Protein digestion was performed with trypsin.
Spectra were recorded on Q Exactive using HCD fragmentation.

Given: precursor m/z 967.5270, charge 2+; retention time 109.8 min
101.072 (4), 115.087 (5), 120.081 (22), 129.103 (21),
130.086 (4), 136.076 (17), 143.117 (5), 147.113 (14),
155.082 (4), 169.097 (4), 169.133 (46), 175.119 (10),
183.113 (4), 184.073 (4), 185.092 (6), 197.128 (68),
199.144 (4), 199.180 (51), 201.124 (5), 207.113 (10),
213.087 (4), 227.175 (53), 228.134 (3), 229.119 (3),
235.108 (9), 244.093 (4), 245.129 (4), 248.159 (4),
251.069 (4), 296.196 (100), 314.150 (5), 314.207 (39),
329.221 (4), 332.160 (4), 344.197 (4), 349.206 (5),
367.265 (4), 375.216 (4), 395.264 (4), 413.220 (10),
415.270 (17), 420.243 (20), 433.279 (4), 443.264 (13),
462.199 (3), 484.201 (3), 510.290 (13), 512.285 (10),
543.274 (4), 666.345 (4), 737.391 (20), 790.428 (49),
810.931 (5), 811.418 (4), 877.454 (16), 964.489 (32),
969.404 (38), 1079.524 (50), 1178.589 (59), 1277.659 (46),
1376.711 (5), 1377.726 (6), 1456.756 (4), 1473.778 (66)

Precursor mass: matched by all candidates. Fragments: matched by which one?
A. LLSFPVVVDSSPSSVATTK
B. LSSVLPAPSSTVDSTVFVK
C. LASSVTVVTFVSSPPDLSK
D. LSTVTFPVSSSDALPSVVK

Option A.

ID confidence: 99%
Labelled peaks: 147.113 y1; 248.159 y2; 349.206 y3; 420.243 y4; 790.428 y8; 877.454 y9; 964.489 y10; 1079.524 y11; 1178.589 y12; 1277.659 y13; 1376.711 y14; 1473.778 y15; 737.391 y15 2+; 810.931 y16 2+; 227.175 b2; 314.207 b3; 129.103 y1-H2O; 130.086 y1-NH3; 1456.756 y15-NH3; 296.196 b3-H2O; 443.264 b4-H2O; 199.180 a2; 169.133 int. PV-CO; 183.113 int. LS-H2O; 185.092 int. SP; 197.128 int. PV; 199.144 int. VV; 201.124 int. LS; 207.113 int. SF-CO; 235.108 int. SF; 245.129 int. FP; 314.150 int. SFP-H2O; 332.160 int. SFP; 344.197 int. FPV; 395.264 int. PVVV; 510.290 int. PVVVD; 543.274 int. PSSVAT; 120.081 imm(F)